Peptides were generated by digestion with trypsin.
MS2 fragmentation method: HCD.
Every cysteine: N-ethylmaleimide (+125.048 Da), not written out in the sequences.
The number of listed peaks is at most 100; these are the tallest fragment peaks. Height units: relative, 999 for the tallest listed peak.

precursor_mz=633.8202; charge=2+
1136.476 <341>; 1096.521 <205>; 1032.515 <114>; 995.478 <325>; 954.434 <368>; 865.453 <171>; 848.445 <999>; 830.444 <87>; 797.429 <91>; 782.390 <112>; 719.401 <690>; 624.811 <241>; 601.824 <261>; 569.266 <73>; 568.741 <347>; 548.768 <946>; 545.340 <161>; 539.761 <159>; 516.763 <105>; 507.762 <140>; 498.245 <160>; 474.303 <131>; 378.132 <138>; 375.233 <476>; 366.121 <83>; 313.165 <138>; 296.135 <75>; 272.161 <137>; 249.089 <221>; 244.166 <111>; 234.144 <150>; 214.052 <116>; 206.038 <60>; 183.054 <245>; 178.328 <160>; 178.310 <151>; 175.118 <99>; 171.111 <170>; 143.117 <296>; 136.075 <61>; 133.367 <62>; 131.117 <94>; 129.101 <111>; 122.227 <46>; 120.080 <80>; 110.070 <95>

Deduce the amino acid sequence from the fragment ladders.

The precursor m/z of 633.8202 at charge 2+ translates to a neutral mass of 1265.626 Da.

Reading from the C-terminal end, the y series starts at water plus a proton (19.018):
y1 175.118: +156.100 = R
y3 375.233: +200.115 = a gap that may be L/I + S, or T + V (this step gives no order)
y4 474.303: +99.070 = V
y5 545.340: +71.037 = A
y7 719.401: +174.061 = a gap consistent with S + S
y8 848.445: +129.044 = E
y9 995.478: +147.033 = M(+15.99)
y10 1096.521: +101.043 = T
Spacing between the final y ion and MH+: 170.11 = a gap that may be A + V, or G + L/I (this step gives no order)

b series, read from the N-terminus, starting from a proton (1.007):
b2 171.111: +170.104 = a gap that may be A + V, or G + L/I (this step gives no order)
b3 272.161: +101.050 = T

Sequence with mass gaps: (170.104 Da)TM[Oxidation]E(174.061 Da)AV(200.115 Da)R.

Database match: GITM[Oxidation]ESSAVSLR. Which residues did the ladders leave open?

Gap 170.104 -> GI (170.106)
Gap 174.061 -> SS (174.064)
Gap 200.115 -> SL (200.116)
Peptide mass: 1265.629 Da (calculated).

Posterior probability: 99%
Ion assignments: 143.12 (a2) | 171.11 (b2) | 175.12 (y1) | 244.17 (a3) | 249.09 (TM[Oxidation] internal) | 272.16 (b3) | 375.23 (y3) | 378.13 (TM[Oxidation]E internal) | 474.30 (y4) | 498.25 (y9(2+)) | 539.76 (y10-H2O(2+)) | 545.34 (y5) | 548.77 (y10(2+)) | 601.82 (precursor-CH4SO(2+)) | 624.81 (precursor-H2O(2+)) | 719.40 (y7) | 830.44 (y8-H2O) | 848.45 (y8) | 995.48 (y9) | 1096.52 (y10)